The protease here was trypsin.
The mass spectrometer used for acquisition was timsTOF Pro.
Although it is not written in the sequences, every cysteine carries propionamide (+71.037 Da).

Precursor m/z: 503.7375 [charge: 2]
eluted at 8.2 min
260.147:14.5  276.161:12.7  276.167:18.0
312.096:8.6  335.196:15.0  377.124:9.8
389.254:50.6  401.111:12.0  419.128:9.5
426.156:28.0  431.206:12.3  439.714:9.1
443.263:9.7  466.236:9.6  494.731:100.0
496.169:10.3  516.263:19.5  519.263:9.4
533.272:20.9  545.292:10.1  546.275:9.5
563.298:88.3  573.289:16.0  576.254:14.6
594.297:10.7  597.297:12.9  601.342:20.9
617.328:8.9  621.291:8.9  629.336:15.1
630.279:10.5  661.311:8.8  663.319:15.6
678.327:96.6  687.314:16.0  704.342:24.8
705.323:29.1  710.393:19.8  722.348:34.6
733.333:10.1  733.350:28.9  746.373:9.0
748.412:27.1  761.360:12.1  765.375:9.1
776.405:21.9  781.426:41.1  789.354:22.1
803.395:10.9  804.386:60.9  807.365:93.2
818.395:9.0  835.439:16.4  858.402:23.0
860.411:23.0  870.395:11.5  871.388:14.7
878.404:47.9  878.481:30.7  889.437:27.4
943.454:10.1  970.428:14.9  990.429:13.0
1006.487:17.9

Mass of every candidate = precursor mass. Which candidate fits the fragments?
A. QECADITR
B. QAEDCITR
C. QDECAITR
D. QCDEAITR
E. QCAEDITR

Answer: B, QAEDCITR. Per candidate, the matched b and y ions number 4 for A, 7 for B, 4 for C, 4 for D and 4 for E.

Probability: 99%
Peak assignments:
* 276.167 = y_2
* 389.254 = y_3
* 563.298 = y_4
* 678.327 = y_5
* 807.365 = y_6
* 878.404 = y_7
* 439.714 = y_7(2+)
* 545.292 = y_4-H2O
* 546.275 = y_4-NH3
* 789.354 = y_6-H2O
* 426.156 = b_4-H2O
* 494.731 = precursor-H2O(2+)
* 401.111 = int. EDC-H2O
* 419.128 = int. EDC